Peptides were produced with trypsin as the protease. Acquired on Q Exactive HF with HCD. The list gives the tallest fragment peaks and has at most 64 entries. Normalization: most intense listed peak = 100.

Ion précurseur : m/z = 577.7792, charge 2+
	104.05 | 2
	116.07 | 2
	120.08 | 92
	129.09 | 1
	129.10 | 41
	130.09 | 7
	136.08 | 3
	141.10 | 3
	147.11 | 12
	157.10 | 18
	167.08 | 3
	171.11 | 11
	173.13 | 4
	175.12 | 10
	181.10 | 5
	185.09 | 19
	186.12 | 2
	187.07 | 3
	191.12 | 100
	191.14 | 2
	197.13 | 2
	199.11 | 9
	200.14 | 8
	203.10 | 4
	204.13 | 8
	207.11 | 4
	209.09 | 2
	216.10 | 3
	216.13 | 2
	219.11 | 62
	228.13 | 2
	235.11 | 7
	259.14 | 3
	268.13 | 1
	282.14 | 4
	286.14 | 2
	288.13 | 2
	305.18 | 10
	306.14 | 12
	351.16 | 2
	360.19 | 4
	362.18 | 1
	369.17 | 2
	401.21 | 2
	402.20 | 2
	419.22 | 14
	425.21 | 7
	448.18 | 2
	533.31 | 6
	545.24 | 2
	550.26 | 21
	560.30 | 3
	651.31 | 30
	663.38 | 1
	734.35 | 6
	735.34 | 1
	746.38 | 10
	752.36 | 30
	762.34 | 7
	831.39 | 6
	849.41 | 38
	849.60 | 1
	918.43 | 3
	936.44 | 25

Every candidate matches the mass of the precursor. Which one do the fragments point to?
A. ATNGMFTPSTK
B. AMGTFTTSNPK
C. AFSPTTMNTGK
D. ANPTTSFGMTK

C (AFSPTTMNTGK). Compare the matched b and y ions: 1 for A, 1 for B, 12 for C and 1 for D.

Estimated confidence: firm, 99%
Identified fragments:
ion	m/z
y1	147.11
y2	204.13
y3	305.18
y4	419.22
y5	550.26
y6	651.31
y7	752.36
y8	849.41
y8++	425.21
y9	936.44
b2	219.11
b3	306.14
y1-H2O	129.10
y1-NH3	130.09
y2-H2O	186.12
y4-H2O	401.21
y4-NH3	402.20
y7-H2O	734.35
y7-NH3	735.34
y8-H2O	831.39
y9-H2O	918.43
b3-H2O	288.13
a2	191.12
int(SP-CO)	157.10
int(SP-H2O)	167.08
int(PT-CO)	171.11
int(PT-H2O)	181.10
int(SP)	185.09
int(PT)	199.11
int(TT)	203.10
int(FS-CO)	207.11
int(NT)	216.10
int(FS)	235.11
int(SPT-H2O)	268.13
int(SPT)	286.14
int(TTMN)	448.18
int(PTTMN)	545.24
immonium M	104.05
immonium F	120.08